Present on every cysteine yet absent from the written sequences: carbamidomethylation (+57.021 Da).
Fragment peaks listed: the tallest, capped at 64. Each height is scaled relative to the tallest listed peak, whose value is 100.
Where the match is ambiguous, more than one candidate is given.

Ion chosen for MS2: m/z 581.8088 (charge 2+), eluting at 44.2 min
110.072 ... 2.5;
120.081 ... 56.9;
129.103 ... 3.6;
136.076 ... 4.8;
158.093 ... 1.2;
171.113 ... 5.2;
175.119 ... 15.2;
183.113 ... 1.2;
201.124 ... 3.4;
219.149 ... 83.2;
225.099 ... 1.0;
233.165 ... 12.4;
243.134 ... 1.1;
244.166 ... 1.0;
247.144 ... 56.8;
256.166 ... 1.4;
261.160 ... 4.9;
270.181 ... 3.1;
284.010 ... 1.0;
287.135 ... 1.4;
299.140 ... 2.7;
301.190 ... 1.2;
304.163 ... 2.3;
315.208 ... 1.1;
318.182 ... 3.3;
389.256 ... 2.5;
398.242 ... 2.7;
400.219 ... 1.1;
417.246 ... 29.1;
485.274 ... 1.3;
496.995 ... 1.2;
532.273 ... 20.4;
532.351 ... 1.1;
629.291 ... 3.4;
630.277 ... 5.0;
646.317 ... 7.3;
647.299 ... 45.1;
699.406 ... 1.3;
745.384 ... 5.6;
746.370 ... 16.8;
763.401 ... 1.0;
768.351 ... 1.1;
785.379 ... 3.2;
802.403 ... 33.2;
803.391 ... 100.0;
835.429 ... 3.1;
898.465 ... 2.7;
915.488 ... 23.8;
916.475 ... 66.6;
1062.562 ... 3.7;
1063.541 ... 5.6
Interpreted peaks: 175.119 = y1 +R; 304.163 = y2 +E; 532.273 = y4 +DL; 647.299 = y5 +N(deam); 803.391 = y7 +GV; 916.475 = y8 +I; 1063.541 = y9 +F; 247.144 = b2 +VF; 417.246 = b4 +IG; 746.370 = b7 +VN(deam)D; 158.093 = y1-NH3; 287.135 = y2-NH3; 400.219 = y3-NH3; 629.291 = y5-H2O; 630.277 = y5-NH3; 785.379 = y7-H2O; 898.465 = y8-H2O; 219.149 = a2; 389.256 = a4; 171.113 = int IG; 233.165 = int FI-CO; 243.134 = int LE; 261.160 = int FI; 270.181 = int IGV; 318.182 = int FIG; 120.081 = immonium F
Top candidate: VFIGVN(deam)DLER
Confidence in the match: firm
Modified residues: deamidation on N6; Chemical formula: C52H83N13O17; Monoisotopic mass: 1161.6030 Da; Bonds covered: 9 of 9; Measured neutral mass: 1161.603 Da

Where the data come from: The origin of the sample is Homo sapiens. Cleavage enzyme: trypsin. Tandem mass spectra were obtained by HCD.